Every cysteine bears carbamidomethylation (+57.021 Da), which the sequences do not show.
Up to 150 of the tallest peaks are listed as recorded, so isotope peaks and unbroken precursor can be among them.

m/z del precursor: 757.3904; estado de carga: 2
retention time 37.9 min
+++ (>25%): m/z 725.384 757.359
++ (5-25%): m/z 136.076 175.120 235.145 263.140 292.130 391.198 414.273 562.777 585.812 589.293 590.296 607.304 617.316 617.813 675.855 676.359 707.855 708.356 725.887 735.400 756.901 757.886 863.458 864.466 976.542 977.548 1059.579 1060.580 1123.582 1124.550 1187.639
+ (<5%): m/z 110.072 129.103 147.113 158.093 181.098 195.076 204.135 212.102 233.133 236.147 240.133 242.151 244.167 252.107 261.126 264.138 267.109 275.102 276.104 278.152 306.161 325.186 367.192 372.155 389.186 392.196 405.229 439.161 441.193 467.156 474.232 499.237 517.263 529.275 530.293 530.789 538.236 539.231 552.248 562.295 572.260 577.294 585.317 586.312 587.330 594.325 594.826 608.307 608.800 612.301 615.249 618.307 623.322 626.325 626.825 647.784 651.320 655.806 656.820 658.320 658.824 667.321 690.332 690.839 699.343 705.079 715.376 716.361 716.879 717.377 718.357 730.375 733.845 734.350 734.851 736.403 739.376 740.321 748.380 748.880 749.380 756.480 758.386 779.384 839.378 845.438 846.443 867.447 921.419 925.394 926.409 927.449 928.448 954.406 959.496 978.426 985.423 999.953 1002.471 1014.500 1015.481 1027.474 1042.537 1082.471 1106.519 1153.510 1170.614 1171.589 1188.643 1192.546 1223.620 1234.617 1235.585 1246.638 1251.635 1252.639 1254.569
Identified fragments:
589.293 y4-H2O
136.076 immonium Y
863.458 y6
1059.579 y8-CH4SO
976.542 y7
735.400 y5
175.120 y1
235.145 a2
607.304 y4
675.855 y10-CH4SO++
391.198 b3
1187.639 y9-CH4SO
617.813 y9-NH3++
707.855 y10++
708.356 y10++ M+1
676.359 y10-CH4SO++ M+1
1060.580 y8-CH4SO M+1
1123.582 y8
977.548 y7 M+1
864.466 y6 M+1
590.296 y4-H2O M+1
263.140 b2
594.325 y9-CH4SO++
538.236 b4
1188.643 y9-CH4SO M+1
626.325 y9++
306.161 y2
405.229 y3
1251.635 y9
748.380 parent-H2O++
736.403 y5 M+1
748.880 parent-H2O++ M+1
608.307 y4 M+1
715.376 b6-CH4SO
562.295 y8++
1252.639 y9 M+1
626.825 y9++ M+1
530.293 y8-CH4SO++
389.186 int. QM[Oxidation]L
594.826 y9-CH4SO++ M+1
623.322 a5
651.320 b5
749.380 parent-H2O++ M+2
779.384 b6
1234.617 y9-NH3
236.147 a2 M+1
552.248 int. YQM[Oxidation]L
158.093 y1-NH3
699.343 y10-NH3++
ID: VYQM[Oxidation]LQKW[Oxidation]VMR (50%); alternatively VYQM[Oxidation]LQKWVM[Oxidation]R (45%)
Taxon: Homo sapiens

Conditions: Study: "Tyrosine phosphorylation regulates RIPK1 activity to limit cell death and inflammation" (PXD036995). Sample organism: Homo sapiens. The study asks how tyrosine phosphorylation of RIPK1 regulates TNF-induced cell death and inflammation. For the proteomics part, Flag-tagged human RIPK1 was overexpressed in HEK293T cells and immunoprecipitated to identify associated proteins, including candidate kinases, by LC-MS/MS of excised gel bands. The sample: strain: HEK293T; material: cells; genotype: overexpression of Flag-tagged human RIPK1; treatment: anti-Flag pull-down of Flag-RIPK1; extract: anti-Flag immunoprecipitate, in-gel tryptic digest. Protease for the digest: trypsin. The mass spectrometer used was Orbitrap Fusion, with HCD as the fragmentation method.